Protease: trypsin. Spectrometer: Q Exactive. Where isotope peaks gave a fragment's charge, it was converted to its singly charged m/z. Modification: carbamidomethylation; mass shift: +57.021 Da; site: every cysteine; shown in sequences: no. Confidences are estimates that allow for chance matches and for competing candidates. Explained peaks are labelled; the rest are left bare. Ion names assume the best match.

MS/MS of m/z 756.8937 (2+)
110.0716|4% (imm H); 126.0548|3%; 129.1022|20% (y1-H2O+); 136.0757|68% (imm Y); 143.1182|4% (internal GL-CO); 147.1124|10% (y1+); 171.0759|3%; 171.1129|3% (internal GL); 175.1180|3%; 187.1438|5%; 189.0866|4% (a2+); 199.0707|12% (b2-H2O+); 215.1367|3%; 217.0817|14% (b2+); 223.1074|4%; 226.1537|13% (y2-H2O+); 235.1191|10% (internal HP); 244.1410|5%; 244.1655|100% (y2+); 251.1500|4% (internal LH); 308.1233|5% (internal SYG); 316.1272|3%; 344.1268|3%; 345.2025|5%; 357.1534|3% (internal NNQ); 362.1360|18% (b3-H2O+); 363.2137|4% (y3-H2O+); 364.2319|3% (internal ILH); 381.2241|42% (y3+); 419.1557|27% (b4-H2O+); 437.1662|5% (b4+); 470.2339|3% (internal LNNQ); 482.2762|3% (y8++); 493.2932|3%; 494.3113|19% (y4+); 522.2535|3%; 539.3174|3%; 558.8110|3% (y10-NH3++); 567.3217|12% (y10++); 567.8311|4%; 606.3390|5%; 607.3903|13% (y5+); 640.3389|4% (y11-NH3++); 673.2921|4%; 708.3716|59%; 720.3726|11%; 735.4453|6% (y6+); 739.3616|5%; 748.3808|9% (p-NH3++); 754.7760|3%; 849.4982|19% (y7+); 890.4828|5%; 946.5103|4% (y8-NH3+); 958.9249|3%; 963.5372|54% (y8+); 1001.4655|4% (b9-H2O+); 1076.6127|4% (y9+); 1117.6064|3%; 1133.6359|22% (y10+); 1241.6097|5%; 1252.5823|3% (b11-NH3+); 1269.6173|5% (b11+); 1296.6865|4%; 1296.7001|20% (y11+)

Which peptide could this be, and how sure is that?
ESYGLNNQILHPK
Probability: 99%

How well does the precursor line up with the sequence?
theoretical_mz=756.8939; error=-0.3 ppm.